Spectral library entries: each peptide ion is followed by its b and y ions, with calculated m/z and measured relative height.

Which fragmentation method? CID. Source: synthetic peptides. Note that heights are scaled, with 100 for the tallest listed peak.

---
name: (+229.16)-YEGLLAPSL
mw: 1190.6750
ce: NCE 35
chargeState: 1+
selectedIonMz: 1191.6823
peaks:
  - mz: 393.234
    intensity: 2
    ann: "b1"
  - mz: 522.276
    intensity: 9
    ann: "b2"
  - mz: 579.298
    intensity: 13
    ann: "b3"
  - mz: 692.382
    intensity: 38
    ann: "b4"
  - mz: 805.466
    intensity: 74
    ann: "b5"
  - mz: 876.503
    intensity: 100
    ann: "b6"
  - mz: 973.556
    intensity: 2
    ann: "b7"
  - mz: 1060.588
    intensity: 5
    ann: "b8"

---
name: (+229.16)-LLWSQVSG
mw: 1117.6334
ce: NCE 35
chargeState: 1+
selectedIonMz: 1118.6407
peaks:
  - mz: 343.254
    intensity: 8
    ann: "b1"
  - mz: 456.338
    intensity: 22
    ann: "b2"
  - mz: 642.418
    intensity: 23
    ann: "b3"
  - mz: 663.310
    intensity: 1
    ann: "y6"
  - mz: 729.450
    intensity: 23
    ann: "b4"
  - mz: 776.394
    intensity: 5
    ann: "y7"
  - mz: 857.508
    intensity: 73
    ann: "b5"
  - mz: 956.577
    intensity: 100
    ann: "b6"
  - mz: 1043.609
    intensity: 93
    ann: "b7"

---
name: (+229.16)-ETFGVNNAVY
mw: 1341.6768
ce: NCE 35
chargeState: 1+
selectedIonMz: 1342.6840
peaks:
  - mz: 460.260
    intensity: 4
    ann: "b2"
  - mz: 607.329
    intensity: 9
    ann: "b3"
  - mz: 664.350
    intensity: 15
    ann: "b4"
  - mz: 763.419
    intensity: 22
    ann: "b5"
  - mz: 877.462
    intensity: 17
    ann: "b6"
  - mz: 984.479
    intensity: 1
    ann: "y9"
  - mz: 991.505
    intensity: 31
    ann: "b7"
  - mz: 1062.542
    intensity: 77
    ann: "b8"
  - mz: 1161.610
    intensity: 100
    ann: "b9"

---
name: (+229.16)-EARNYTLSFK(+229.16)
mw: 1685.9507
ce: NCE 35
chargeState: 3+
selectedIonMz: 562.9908
peaks:
  - mz: 293.679
    intensity: 15
    ann: "b3^2+"
  - mz: 305.692
    intensity: 1
    ann: "y3^2+"
  - mz: 350.701
    intensity: 14
    ann: "b4^2+"
  - mz: 359.213
    intensity: 20
    ann: "b1"
  - mz: 376.276
    intensity: 49
    ann: "y1"
  - mz: 430.250
    intensity: 11
    ann: "b2"
  - mz: 432.232
    intensity: 8
    ann: "b5^2+"
  - mz: 482.756
    intensity: 24
    ann: "b6^2+"
  - mz: 494.289
    intensity: 2
    ann: "y6^2+"
  - mz: 523.344
    intensity: 63
    ann: "y2"
  - mz: 539.298
    intensity: 28
    ann: "b7^2+"
  - mz: 551.311
    intensity: 7
    ann: "y7^2+"
  - mz: 582.814
    intensity: 18
    ann: "b8^2+"
  - mz: 586.351
    intensity: 4
    ann: "b3"
  - mz: 610.376
    intensity: 96
    ann: "y3"
  - mz: 629.361
    intensity: 3
    ann: "y8^2+"
  - mz: 656.348
    intensity: 29
    ann: "b9^2+"
  - mz: 664.880
    intensity: 100
    ann: "y9^2+"
  - mz: 700.394
    intensity: 1
    ann: "b4"
  - mz: 723.460
    intensity: 38
    ann: "y4"
  - mz: 824.508
    intensity: 12
    ann: "y5"
  - mz: 863.457
    intensity: 3
    ann: "b5"
  - mz: 964.505
    intensity: 2
    ann: "b6"
  - mz: 987.571
    intensity: 9
    ann: "y6"
  - mz: 1077.589
    intensity: 4
    ann: "b7"
  - mz: 1101.614
    intensity: 5
    ann: "y7"
  - mz: 1164.621
    intensity: 3
    ann: "b8"

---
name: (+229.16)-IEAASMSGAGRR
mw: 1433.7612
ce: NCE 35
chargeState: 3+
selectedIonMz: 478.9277
peaks:
  - mz: 175.119
    intensity: 24
    ann: "y1"
  - mz: 230.143
    intensity: 16
    ann: "y4^2+"
  - mz: 258.654
    intensity: 8
    ann: "y5^2+"
  - mz: 302.170
    intensity: 23
    ann: "y6^2+"
  - mz: 331.220
    intensity: 3
    ann: "y2"
  - mz: 343.254
    intensity: 11
    ann: "b1"
  - mz: 367.690
    intensity: 12
    ann: "y7^2+"
  - mz: 388.242
    intensity: 13
    ann: "y3"
  - mz: 411.206
    intensity: 13
    ann: "y8^2+"
  - mz: 446.725
    intensity: 22
    ann: "y9^2+"
  - mz: 459.279
    intensity: 35
    ann: "y4"
  - mz: 472.297
    intensity: 100
    ann: "b2"
  - mz: 482.243
    intensity: 3
    ann: "y10^2+"
  - mz: 516.300
    intensity: 33
    ann: "y5"
  - mz: 543.334
    intensity: 31
    ann: "b3"
  - mz: 546.764
    intensity: 14
    ann: "y11^2+"
  - mz: 603.332
    intensity: 31
    ann: "y6"
  - mz: 614.371
    intensity: 28
    ann: "b4"
  - mz: 630.832
    intensity: 81
    ann: "b11^2+"
  - mz: 701.403
    intensity: 44
    ann: "b5"
  - mz: 734.373
    intensity: 2
    ann: "y7"
  - mz: 821.405
    intensity: 2
    ann: "y8"
  - mz: 832.444
    intensity: 7
    ann: "b6"
  - mz: 919.476
    intensity: 3
    ann: "b7"
  - mz: 976.497
    intensity: 1
    ann: "b8"
  - mz: 1047.534
    intensity: 1
    ann: "b9"
  - mz: 1104.556
    intensity: 2
    ann: "b10"